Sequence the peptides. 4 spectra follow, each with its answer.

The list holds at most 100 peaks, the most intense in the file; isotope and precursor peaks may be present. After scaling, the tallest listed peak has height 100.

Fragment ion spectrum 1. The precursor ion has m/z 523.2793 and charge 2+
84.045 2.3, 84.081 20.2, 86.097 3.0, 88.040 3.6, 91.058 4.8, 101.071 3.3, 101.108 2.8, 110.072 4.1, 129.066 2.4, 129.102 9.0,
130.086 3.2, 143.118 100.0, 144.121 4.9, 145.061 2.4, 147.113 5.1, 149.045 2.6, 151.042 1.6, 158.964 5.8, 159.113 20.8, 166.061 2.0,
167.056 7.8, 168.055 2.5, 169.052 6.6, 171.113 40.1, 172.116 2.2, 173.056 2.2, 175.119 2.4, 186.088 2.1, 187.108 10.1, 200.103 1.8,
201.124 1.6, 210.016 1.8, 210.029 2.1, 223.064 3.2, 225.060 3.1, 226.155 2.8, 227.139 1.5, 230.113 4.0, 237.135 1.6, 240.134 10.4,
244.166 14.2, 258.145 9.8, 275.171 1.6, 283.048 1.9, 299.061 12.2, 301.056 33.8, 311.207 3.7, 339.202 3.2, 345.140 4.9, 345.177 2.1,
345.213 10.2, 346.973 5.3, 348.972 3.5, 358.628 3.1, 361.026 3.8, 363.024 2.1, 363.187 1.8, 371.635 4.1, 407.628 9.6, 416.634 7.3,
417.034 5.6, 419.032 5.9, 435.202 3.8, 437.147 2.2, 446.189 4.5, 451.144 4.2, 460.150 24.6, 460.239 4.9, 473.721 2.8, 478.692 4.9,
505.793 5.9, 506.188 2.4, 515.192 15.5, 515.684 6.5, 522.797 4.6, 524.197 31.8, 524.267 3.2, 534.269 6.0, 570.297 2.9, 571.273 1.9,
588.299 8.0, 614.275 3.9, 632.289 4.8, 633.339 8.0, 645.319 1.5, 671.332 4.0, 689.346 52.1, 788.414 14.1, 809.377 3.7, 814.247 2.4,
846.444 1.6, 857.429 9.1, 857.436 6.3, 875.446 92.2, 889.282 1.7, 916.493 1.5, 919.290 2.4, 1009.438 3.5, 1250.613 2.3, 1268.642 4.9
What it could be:
1) AGANVVVC[+57.0215]QK (prob. 0.90)
Modified residues: carbamidomethylation on C8 | Formula: C43H76N14O14S
Peaks accounted for:
84.045 → immonium Q-NH3
84.081 → immonium K-NH3
101.071 → a2+
101.108 → immonium K
129.066 → b2+
129.102 → y1-H2O+
130.086 → y1-NH3+
147.113 → y1+
200.103 → b3+
258.145 → y2-NH3+
275.171 → y2+
435.202 → y3+
534.269 → y4+
633.339 → y5+
846.444 → y7+

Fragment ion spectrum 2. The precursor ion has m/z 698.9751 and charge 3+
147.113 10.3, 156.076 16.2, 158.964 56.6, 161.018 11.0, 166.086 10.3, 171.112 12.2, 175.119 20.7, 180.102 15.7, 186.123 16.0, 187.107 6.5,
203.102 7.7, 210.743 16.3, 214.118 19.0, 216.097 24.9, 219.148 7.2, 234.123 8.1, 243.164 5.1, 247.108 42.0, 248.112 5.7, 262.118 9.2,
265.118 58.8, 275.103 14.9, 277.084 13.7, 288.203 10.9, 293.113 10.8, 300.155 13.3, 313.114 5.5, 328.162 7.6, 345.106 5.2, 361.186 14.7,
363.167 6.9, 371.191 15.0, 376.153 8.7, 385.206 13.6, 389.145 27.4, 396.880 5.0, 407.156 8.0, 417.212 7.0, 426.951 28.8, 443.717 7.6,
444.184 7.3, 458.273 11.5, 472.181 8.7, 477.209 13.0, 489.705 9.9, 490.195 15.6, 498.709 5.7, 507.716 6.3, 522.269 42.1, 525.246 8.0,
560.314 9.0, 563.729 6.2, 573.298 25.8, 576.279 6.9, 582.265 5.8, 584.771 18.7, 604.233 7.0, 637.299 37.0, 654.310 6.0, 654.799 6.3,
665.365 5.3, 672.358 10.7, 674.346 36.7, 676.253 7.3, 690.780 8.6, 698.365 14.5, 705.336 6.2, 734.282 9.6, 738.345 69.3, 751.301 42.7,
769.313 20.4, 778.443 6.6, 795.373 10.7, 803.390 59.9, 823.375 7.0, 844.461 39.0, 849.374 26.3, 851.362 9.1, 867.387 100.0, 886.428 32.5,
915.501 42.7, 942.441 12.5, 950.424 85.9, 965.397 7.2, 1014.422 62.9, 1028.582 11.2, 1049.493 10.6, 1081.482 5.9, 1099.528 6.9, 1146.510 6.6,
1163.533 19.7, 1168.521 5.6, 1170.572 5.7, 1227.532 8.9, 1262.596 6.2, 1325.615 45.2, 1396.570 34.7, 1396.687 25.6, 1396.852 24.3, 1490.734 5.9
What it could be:
1) EYNTNFVNVM[+15.9949]ETDSM[+15.9949]LR (prob. 0.99)
Modified residues: oxidation on M10 and oxidation on M15 | Formula: C87H135N23O33S2 | Protein match: succinate dehydrogenase (sdhA, A0A060HMQ1) | Protein positions: 490-506 | Taxon: Nitrososphaera viennensis
Peaks accounted for:
175.119 → y1+
265.118 → a2+
275.103 → b2-H2O+
288.203 → y2+
293.113 → b2+
361.186 → int NFV
363.167 → int TNF
376.153 → int VM[+15.9949]E
389.145 → b3-H2O+
407.156 → b3+
458.273 → y4-CH4SO+
477.209 → int NTNF
490.195 → b4-H2O+
498.709 → y8-H2O++
507.716 → y8++
522.269 → y4+
573.298 → y5-CH4SO+
604.233 → b5-H2O+
637.299 → y5+
654.799 → y11-H2O++
674.346 → y6-CH4SO+
738.345 → y6+
751.301 → b6-H2O+
769.313 → b6+
803.390 → y7-CH4SO+
849.374 → y7-H2O+
851.362 → b7-NH3+
867.387 → y7+
950.424 → y8-CH4SO+
965.397 → b8-NH3+
1014.422 → y8+
1049.493 → y9-CH4SO+
1163.533 → y10-CH4SO+
1227.532 → y10+
1262.596 → y11-CH4SO+

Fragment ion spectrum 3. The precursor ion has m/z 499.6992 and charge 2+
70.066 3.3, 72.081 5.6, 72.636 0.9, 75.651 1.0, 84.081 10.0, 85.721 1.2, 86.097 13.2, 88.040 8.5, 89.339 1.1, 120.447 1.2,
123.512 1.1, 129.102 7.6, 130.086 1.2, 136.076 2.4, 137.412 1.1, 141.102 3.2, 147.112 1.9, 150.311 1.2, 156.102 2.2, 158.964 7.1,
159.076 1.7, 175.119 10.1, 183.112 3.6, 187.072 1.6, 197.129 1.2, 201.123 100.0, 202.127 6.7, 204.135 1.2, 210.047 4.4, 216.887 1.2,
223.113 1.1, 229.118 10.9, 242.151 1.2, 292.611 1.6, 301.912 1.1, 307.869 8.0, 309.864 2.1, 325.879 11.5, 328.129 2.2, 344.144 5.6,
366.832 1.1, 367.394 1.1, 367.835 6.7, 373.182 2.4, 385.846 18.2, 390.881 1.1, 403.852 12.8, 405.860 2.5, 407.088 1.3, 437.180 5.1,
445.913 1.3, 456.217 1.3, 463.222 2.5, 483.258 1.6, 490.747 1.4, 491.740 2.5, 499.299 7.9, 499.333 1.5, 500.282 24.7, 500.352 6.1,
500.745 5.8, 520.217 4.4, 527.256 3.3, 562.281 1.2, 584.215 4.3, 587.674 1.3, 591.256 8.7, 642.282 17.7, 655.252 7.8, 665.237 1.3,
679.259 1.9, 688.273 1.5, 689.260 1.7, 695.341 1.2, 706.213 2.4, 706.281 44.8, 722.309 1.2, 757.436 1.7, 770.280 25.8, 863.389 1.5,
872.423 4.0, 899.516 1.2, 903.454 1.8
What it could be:
1) DIDAM[+15.9949]M[+15.9949]DR (prob. 0.99)
Modified residues: oxidation on M5 and oxidation on M6 | Formula: C37H63N11O17S2 | Protein match: Protoheme IX farnesyltransferase (ctaB-2, A0A060HUC0) | Protein positions: 58-65 | Taxon: Nitrososphaera viennensis
Peaks accounted for:
86.097 → immonium L/I
88.040 → a1+
159.076 → int DA-CO
175.119 → y1+
187.072 → int DA
201.123 → a2+
202.127 → a2+ isotope
229.118 → b2+
292.611 → y4++
328.129 → y5++
344.144 → b3+
373.182 → y3-CH4SO+
437.180 → y3+
520.217 → y4-CH4SO+
584.215 → y4+
591.256 → y5-CH4SO+
655.252 → y5+
706.281 → y6-CH4SO+
770.280 → y6+

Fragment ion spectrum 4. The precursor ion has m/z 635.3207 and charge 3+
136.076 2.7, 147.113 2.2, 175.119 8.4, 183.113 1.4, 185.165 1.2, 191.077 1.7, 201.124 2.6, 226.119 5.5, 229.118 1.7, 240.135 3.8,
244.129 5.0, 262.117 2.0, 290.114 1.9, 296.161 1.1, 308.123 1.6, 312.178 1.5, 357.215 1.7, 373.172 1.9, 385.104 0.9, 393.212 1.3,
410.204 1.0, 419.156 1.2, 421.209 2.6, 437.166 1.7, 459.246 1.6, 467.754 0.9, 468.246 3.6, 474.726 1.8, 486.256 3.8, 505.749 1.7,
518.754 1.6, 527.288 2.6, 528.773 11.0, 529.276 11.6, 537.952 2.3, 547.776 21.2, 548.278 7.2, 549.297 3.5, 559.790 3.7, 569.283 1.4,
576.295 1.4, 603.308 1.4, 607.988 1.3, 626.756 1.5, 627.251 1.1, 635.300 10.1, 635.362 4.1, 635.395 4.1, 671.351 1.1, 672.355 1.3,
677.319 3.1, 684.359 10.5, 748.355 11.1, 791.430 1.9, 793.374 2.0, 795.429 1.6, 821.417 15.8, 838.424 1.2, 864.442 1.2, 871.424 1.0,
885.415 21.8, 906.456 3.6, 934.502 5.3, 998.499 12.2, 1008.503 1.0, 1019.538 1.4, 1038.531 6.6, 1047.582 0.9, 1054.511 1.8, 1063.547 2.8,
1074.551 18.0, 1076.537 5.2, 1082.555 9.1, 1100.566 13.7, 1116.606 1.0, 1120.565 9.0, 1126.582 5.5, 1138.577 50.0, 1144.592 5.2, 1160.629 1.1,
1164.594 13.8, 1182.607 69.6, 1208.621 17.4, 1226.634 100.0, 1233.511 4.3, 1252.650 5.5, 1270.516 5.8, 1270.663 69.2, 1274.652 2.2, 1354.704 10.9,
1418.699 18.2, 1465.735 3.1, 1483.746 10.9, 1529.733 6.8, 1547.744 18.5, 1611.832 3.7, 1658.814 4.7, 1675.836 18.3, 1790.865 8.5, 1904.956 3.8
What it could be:
1) LDKEGSYIIHAM[+15.9949]AFHR (prob. 0.99)
Modified residues: oxidation on M12 | Formula: C85H130N24O24S | Protein match: Uncharacterized protein (NVIE_016730, A0A060HR06) | Protein positions: 219-234 | Taxon: Nitrososphaera viennensis
Peaks accounted for:
136.076 → immonium Y
175.119 → y1+
201.124 → a2+
229.118 → b2+
290.114 → int GSY-H2O
308.123 → int GSY
312.178 → y2+
357.215 → b3+
373.172 → int DKE
421.209 → int GSYI
437.166 → int EGSY
459.246 → y3+
468.246 → b4-H2O+
486.256 → b4+
677.319 → y5+
684.359 → y6-CH4SO+
748.355 → y6+
793.374 → b7+
821.417 → y7-CH4SO+
838.424 → y14++
885.415 → y7+
906.456 → b8+
934.502 → y8-CH4SO+
998.499 → y8+
1019.538 → b9+
1047.582 → y9-CH4SO+
1274.652 → y10+
1354.704 → y12-CH4SO+
1418.699 → y12+
1483.746 → y13-CH4SO+
1529.733 → y13-H2O+
1547.744 → y13+
1611.832 → y14-CH4SO+
1658.814 → y14-NH3+
1675.836 → y14+
1790.865 → y15+

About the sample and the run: This one is from Nitrososphaera viennensis EN76. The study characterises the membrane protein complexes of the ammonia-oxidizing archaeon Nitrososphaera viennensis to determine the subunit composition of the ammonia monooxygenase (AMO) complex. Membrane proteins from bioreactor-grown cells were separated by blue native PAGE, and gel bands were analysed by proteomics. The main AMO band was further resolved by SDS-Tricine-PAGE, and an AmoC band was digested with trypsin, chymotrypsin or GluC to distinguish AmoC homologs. Digestion was done with trypsin. The mass spectrometer used for acquisition was Q Exactive HF. The software merged each recognised isotope cluster into one peak at charge 1.